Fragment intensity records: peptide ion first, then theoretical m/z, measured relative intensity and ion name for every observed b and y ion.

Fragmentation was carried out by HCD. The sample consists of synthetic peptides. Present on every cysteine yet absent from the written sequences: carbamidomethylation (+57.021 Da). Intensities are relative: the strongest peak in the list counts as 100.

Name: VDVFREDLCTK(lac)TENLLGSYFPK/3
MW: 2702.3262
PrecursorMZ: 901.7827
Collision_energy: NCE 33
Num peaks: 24
147.11 16 y1
215.10 12 b2
244.17 100 y2
314.17 5 b3
391.23 35 y3
431.21 4 b7(2+)
487.75 1 b8(2+)
554.30 11 y4
617.34 7 b5
641.33 12 y5
698.35 63 y6
746.38 5 b6
811.43 54 y7
861.41 55 b7
921.97 2 y15(2+)
924.52 17 y8
974.49 49 b8
1038.56 28 y9
1044.00 1 y17(2+)
1167.60 22 y10
1235.57 2 b10
1268.65 35 y11
1468.77 4 y12
1569.82 3 y13

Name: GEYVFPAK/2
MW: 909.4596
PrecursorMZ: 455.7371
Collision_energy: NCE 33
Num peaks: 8
147.11 77 y1
187.07 37 b2
218.15 17 y2
315.20 100 y3
350.13 8 b3
462.27 48 y4
561.34 13 y5
724.40 13 y6

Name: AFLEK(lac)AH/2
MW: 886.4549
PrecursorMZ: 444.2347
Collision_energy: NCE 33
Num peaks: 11
156.08 100 y1
219.11 44 b2
227.11 67 y2
332.20 3 b3
335.18 5 y5(2+)
408.72 1 y6(2+)
427.23 47 y3
556.27 57 y4
661.36 2 b5
669.36 74 y5
816.43 4 y6

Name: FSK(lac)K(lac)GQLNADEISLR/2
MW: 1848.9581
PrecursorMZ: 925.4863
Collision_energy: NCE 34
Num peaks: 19
175.12 14 y1
235.11 1 b2
288.20 3 y2
375.24 14 y3
435.22 13 b3
488.32 9 y4
617.36 21 y5
635.34 4 b4
692.36 2 b5
732.39 8 y6
803.43 15 y7
820.42 3 b6
917.47 33 y8
933.50 1 b7
1030.55 34 y9
1158.61 13 y10
1215.63 100 y11
1415.75 35 y12
1615.86 2 y13

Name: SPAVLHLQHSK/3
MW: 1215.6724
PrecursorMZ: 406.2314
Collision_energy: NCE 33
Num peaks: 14
147.11 40 y1
185.09 30 b2
234.14 62 y2
256.13 12 b3
371.20 51 y3
375.21 100 y6(2+)
431.75 61 y7(2+)
481.28 29 y8(2+)
499.26 25 y4
516.80 83 y9(2+)
565.33 10 y10(2+)
612.35 80 y5
749.41 85 y6
862.49 37 y7

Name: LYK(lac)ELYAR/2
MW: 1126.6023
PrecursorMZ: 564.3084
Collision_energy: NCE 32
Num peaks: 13
175.12 45 y1
246.16 11 y2
277.15 8 b2
326.18 1 y5(2+)
409.22 17 y3
426.23 10 y6(2+)
477.27 8 b3
507.77 13 y7(2+)
522.30 28 y4
606.31 6 b4
651.35 70 y5
851.46 100 y6
1014.53 19 y7

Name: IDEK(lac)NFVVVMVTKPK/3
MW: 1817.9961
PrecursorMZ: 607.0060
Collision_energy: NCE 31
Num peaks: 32
147.11 21 y1
229.12 36 b2
244.17 61 y2
336.66 10 b5(2+)
352.21 22 y6(2+)
358.16 6 b3
372.26 21 y3
401.75 9 y7(2+)
410.20 11 b6(2+)
451.28 5 y8(2+)
459.73 8 b7(2+)
473.31 32 y4
509.27 12 b8(2+)
558.28 20 b4
572.38 79 y5
631.37 9 y11(2+)
672.32 19 b5
703.42 100 y6
731.43 3 y12(2+)
788.43 3 b13(2+)
795.95 14 y13(2+)
802.49 49 y7
819.39 42 b6
853.46 20 y14(2+)
901.55 62 y8
918.46 25 b7
1000.62 17 y9
1017.53 9 b8
1116.59 9 b9
1147.69 3 y10
1247.63 2 b10
1261.73 11 y11

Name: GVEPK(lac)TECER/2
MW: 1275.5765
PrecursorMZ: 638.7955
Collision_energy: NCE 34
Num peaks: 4
157.10 99 b2
175.12 100 y1
286.14 15 b3
304.16 27 y2

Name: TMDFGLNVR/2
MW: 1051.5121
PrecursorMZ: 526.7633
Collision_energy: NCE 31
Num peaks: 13
175.12 21 y1
233.10 16 b2
274.19 2 y2
348.12 20 b3
388.23 5 y3
501.31 7 y4
558.34 35 y5
665.30 2 b6
705.40 44 y6
779.34 1 b7
820.43 100 y7
878.41 1 b8
951.47 5 y8

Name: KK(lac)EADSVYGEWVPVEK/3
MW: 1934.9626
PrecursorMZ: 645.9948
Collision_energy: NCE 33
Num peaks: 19
147.11 14 y1
276.16 15 y2
329.22 3 b2
375.22 4 y3
379.22 2 y6(2+)
458.26 3 b3
472.28 100 y4
529.30 2 b4
571.34 17 y5
644.32 8 b5
731.36 21 b6
757.42 18 y6
830.43 42 b7
886.47 4 y7
943.49 24 y8
993.49 5 b8
1050.51 5 b9
1106.55 10 y9
1179.55 13 b10

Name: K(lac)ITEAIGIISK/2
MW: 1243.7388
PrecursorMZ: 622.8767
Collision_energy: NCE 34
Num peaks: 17
147.11 18 y1
234.14 25 y2
314.21 23 b2
347.23 27 y3
415.26 12 b3
460.31 6 y4
466.28 3 y9(2+)
517.33 21 y5
544.30 3 b4
615.33 4 b5
630.42 14 y6
701.46 22 y7
785.44 5 b7
830.50 15 y8
898.52 3 b8
931.55 100 y9
1044.63 13 y10